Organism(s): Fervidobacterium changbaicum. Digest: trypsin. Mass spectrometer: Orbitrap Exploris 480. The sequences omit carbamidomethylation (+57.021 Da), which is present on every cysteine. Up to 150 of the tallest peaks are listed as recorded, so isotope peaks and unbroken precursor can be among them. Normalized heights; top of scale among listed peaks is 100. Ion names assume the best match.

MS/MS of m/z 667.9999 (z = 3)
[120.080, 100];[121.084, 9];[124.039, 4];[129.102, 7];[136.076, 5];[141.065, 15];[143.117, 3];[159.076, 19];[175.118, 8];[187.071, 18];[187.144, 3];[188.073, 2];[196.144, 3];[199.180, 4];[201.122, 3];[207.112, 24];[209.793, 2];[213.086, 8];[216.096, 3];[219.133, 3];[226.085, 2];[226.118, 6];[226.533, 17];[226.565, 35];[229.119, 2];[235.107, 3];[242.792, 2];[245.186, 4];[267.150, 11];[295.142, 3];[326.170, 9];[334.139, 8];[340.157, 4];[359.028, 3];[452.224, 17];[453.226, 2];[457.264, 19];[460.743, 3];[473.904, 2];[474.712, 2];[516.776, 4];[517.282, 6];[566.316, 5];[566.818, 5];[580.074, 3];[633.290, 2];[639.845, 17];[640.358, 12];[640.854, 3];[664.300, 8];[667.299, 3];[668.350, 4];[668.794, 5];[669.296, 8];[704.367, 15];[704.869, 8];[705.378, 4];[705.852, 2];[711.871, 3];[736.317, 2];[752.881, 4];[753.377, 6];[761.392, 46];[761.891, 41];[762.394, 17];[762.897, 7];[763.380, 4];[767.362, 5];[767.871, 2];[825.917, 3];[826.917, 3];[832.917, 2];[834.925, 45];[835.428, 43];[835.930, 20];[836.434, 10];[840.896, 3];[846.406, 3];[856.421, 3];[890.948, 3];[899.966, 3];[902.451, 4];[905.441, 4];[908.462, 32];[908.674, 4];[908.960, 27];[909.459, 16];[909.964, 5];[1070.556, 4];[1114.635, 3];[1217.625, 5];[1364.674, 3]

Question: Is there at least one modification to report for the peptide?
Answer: No reportable modification.

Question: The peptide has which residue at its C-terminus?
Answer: R, arginine.

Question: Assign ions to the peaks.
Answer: 175.118 y1, 452.224 y3, 664.300 y5, 763.380 y6, 516.776 y8(2+), 566.316 y9(2+), 639.845 y10(2+), 704.367 y11(2+), 761.392 y12(2+), 834.925 y13(2+), 908.462 y14(2+), 187.071 b2, 334.139 b3, 832.917 b14(2+), 902.451 y7-17, 752.881 y12-17(2+), 825.917 y13-18(2+), 767.362 b13-17(2+), 905.441 b15-18(2+), 159.076 a2, 213.086 internal-PD, 267.150 internal-FF-28, 295.142 internal-FF, 120.080 imm(F), 136.076 imm(Y), 121.084 imm(F)+i, 188.073 b2+i, 453.226 y3+i, 566.818 y9(2+)+i, 704.869 y11(2+)+i, 753.377 y12-17(2+)+i, 761.891 y12(2+)+i, 762.394 y12(2+)+2i, 762.897 y12(2+)+3i, 767.871 b13-17(2+)+i, 835.428 y13(2+)+i, 835.930 y13(2+)+2i, 836.434 y13(2+)+3i, 908.960 y14(2+)+i, 909.459 y14(2+)+2i, 909.964 y14(2+)+3i

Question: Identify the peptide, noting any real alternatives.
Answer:
  GEFFNEFVIRVPDNYR: secure, 99%

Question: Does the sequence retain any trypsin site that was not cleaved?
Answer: 1 altogether: after R10.

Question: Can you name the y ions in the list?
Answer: y1, y3, y5, y6, y8, y9, y10, y11, y12, y13 and y14.